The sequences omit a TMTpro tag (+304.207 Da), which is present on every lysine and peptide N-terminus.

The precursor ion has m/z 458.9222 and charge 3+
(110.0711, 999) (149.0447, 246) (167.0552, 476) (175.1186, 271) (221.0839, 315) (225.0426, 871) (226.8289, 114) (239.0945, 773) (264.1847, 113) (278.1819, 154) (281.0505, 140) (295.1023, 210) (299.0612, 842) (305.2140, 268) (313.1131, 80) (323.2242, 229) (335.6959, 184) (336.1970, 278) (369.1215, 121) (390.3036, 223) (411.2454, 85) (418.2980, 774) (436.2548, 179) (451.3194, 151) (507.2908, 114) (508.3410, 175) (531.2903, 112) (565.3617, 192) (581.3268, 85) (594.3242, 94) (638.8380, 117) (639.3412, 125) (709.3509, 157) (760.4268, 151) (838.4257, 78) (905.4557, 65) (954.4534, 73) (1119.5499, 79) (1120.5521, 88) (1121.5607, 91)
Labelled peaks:
mz,ion
305.2140,tag ion
565.3617,y3
436.2548,b1
508.3410,y2
709.3509,b4
451.3194,y1
507.2908,b2
594.3242,b3
Matches:
  MASDTGGK 90%
Modifications: only the fixed ones | Chemical formula: C45[13C]14H101N11[15N]4O19S | Precursor error: -1.6 ppm | Neutral mass: 1373.745 Da

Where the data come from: Sample organism: Bdellovibrio bacteriovorus HD100. Experimental condition: strain: HD100 and K-12 MG1655; material: cell pellet; genotype: wild type; medium: Ca/HEPES buffer. For digestion, trypsin was used. MS instrument: Orbitrap Fusion Lumos.